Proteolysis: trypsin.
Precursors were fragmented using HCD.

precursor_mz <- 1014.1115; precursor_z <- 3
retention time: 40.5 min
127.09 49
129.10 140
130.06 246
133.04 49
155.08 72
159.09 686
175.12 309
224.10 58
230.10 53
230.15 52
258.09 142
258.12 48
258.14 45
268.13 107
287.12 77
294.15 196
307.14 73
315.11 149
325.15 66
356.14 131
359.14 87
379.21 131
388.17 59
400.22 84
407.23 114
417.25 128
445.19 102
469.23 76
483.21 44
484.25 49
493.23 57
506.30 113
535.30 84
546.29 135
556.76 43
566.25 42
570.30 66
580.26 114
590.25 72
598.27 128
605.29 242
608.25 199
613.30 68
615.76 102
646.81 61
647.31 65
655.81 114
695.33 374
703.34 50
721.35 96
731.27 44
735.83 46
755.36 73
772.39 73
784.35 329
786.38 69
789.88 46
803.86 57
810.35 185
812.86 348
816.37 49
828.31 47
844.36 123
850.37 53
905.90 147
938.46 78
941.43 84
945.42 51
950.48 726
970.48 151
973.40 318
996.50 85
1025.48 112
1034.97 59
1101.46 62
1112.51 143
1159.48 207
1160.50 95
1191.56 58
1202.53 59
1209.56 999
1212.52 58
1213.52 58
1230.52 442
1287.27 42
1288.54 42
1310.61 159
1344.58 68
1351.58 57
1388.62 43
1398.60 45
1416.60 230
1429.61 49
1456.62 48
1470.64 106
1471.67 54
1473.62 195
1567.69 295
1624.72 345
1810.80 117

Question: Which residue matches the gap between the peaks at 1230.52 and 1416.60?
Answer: Measured gap 186.08 versus residue mass 186.08: a match to tryptophan (W).

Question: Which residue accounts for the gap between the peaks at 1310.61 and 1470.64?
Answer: Spacing 160.03 -> cysteine (C) with carbamidomethylation, residue mass 160.03.

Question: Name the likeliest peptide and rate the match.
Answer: KGGPGSEC[+57.0215]AEWAWGPC[+57.0215]TPSSKDC[+57.0215]GVGFR
How sure: 99%

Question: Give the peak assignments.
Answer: {"int(GP-CO)": 127.09, "imm. C(cam)": 133.04, "int(GP)": 155.08, "imm. W": 159.09, "y1": 175.12, "int(PC[+57.0215]-CO)": 230.10, "int(PC[+57.0215])": 258.09, "int(WA)": 258.12, "int(GPC[+57.0215])": 315.11, "int(PC[+57.0215]T)": 359.14, "y3": 379.21, "int(PSSK)": 400.22, "b6": 484.25, "y5": 535.30, "y10 2+": 556.76, "y11 2+": 605.29, "b7": 613.30, "b12 2+": 615.76, "y12-H2O 2+": 646.81, "y12-H2O 2+ M+1": 647.31, "y12 2+": 655.81, "y6": 695.33, "y14 2+": 784.35, "y15-H2O 2+": 803.86, "y7": 810.35, "y15 2+": 812.86, "a9": 816.37, "b9": 844.36, "y16 2+": 905.90, "y8": 938.46, "y17 2+": 941.43, "b10": 973.40, "y9": 1025.48, "y10": 1112.51, "b11": 1159.48, "y11-H2O": 1191.56, "y11": 1209.56, "b12": 1230.52, "y12": 1310.61, "b13": 1416.60, "y27 2+": 1456.62, "y13": 1470.64, "b14": 1473.62, "y14": 1567.69, "y15": 1624.72, "y16": 1810.80}